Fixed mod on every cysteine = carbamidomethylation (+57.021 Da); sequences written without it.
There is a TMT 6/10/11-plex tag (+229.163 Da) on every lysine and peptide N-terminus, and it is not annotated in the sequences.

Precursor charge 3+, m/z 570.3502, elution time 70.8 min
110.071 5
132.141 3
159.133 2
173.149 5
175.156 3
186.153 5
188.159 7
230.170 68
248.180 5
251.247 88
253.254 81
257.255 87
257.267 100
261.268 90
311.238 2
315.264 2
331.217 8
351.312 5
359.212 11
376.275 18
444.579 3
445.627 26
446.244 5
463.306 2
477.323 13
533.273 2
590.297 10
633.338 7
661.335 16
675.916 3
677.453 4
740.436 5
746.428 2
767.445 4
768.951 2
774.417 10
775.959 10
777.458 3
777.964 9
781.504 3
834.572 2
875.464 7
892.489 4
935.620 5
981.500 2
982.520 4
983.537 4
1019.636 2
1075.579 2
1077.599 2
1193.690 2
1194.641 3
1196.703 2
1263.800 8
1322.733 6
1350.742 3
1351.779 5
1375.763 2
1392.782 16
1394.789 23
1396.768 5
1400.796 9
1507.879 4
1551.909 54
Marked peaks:
m/z 376.275: y1 +K
m/z 477.323: y2 +T
m/z 834.572: y3 +K
m/z 935.620: y4 +T
m/z 1263.800: y8
m/z 675.916: y9²⁺ +S
m/z 359.212: b1 +E
m/z 446.244: b2 +S
m/z 533.273: b3 +S
m/z 590.297: b4 +G
m/z 661.335: b5 +A
m/z 774.417: b6 +I
m/z 875.464: b7 +T
m/z 331.217: a1
m/z 633.338: a5
m/z 230.170: tag ion
Rank 1: ESSGAITKTK [0.90]
Modified residues: only the fixed ones; Molecular formula: C66[13C]12H136N15[15N]3O23; Precursor mass error: -3.0 ppm; Intensity explained: 21%; Bond coverage: 9 of 9

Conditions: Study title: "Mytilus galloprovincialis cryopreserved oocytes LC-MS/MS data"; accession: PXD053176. Material from Mytilus galloprovincialis was analysed. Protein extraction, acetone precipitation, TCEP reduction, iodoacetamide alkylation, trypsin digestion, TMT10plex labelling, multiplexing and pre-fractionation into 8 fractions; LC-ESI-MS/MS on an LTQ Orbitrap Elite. The sample: material: oocytes; multiplexed conditions: seawater control, DMSO 1.5 M, ethylene glycol 1.5 M, each cryoprotectant with flash freezing or monitored slow freezing; fraction: 5. For digestion, trypsin was used. Instrument used: LTQ Orbitrap Elite.